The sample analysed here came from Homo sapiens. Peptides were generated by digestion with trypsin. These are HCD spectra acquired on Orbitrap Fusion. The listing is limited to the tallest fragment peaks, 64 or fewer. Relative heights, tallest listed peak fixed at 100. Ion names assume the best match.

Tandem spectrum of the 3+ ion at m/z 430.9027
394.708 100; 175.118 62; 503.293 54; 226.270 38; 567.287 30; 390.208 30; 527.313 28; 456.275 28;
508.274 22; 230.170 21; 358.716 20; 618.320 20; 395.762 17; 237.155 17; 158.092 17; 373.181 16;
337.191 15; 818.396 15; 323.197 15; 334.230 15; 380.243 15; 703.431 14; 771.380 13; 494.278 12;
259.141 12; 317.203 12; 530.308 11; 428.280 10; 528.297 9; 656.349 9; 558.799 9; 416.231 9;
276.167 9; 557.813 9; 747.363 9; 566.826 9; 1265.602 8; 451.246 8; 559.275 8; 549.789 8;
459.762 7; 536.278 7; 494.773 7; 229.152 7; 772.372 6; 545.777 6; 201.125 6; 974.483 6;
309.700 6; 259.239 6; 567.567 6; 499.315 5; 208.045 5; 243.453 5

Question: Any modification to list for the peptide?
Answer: Modified: yes (a TMT 6/10/11-plex tag on the N-terminus).

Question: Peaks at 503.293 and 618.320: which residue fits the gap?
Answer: The gap amounts to 115.027; the matching residue is aspartate (D) at residue mass 115.027.

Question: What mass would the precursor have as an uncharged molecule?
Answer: First m/z − 1.00728, then × 3: 1289.686 Da.

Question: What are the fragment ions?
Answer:
394.708,b5^2+
175.118,y1
503.293,y4
390.208,y3
527.313,b3-NH3
456.275,b2-NH3
508.274,b7^2+
230.170,cleaved tag
618.320,y5
237.155,b2^2+
158.092,y1-NH3
373.181,y3-NH3
337.191,b4^2+
818.396,y7
771.380,b5-NH3
259.141,y2-NH3
317.203,b1
656.349,b4-NH3
558.799,b8^2+
276.167,y2
747.363,y6
451.246,b6^2+
549.789,b8-H2O^2+
974.483,y8

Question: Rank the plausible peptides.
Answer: [TMT6plex]-SRAEDLNTR
Conf.: confident
Lower-ranked matches: none

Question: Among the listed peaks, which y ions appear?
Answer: y1, y2, y3, y4, y5, y6, y7 and y8.

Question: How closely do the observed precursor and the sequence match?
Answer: m/z (calc) = 430.9036; error = -2.2 ppm.